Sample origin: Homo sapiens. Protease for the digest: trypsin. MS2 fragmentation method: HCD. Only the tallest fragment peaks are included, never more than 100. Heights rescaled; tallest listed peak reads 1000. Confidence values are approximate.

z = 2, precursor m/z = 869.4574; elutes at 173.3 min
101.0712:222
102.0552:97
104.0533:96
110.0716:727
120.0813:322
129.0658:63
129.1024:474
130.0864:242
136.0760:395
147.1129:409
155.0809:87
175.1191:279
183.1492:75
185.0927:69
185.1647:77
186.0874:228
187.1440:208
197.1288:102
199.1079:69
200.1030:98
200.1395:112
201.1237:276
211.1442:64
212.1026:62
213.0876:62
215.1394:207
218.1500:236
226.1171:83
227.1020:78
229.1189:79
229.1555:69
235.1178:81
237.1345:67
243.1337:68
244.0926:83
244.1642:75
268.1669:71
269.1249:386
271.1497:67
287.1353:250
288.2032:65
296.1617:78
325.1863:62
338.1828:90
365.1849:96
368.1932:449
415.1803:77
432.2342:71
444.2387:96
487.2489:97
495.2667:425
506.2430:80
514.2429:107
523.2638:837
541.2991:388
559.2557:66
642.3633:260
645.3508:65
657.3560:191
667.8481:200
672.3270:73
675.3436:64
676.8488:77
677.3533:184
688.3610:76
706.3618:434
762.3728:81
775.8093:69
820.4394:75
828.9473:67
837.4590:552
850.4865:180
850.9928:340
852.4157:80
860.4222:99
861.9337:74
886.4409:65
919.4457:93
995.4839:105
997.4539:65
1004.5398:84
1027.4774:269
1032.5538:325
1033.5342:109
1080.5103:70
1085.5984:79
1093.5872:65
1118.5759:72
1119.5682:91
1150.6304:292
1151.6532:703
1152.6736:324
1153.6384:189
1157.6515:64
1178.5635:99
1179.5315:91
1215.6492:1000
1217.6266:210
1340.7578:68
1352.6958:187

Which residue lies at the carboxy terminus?
Lysine, written K.

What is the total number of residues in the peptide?
16 residues in total.

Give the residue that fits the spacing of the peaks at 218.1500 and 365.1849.
That is a gap of 147.0349, so it matches methionine (M) with oxidation (residue mass 147.0354).

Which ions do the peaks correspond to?
147.1129 (y1 +K) | 218.1500 (y2 +A) | 365.1849 (y3 +M[+15.9949]) | 706.3618 (y6 +PLM) | 1215.6492 (y11) | 1352.6958 (y12 +H) | 186.0874 (b2 +NA) | 287.1353 (b3 +T) | 523.2638 (b5 +VH) | 1032.5538 (b10) | 129.1024 (y1-H2O) | 130.0864 (y1-NH3) | 200.1395 (y2-H2O) | 201.1237 (y2-NH3) | 642.3633 (y6-CH4SO) | 1151.6532 (y11-CH4SO) | 667.8481 (y12-H2O++) | 269.1249 (b3-H2O) | 368.1932 (b4-H2O) | 495.2667 (a5) | 837.4590 (prec-CH4SO++) | 268.1669 (internal PGL) | 338.1828 (internal TVH) | 102.0552 (imm E) | 104.0533 (imm M) | 110.0716 (imm H)

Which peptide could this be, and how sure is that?
NATVHPGLELPLMM[+15.9949]AK
ID confidence: high
Alternatives: NATVHPGLELPLM[+15.9949]MAK (very low)

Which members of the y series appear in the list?
y1, y2, y3, y6, y11 and y12.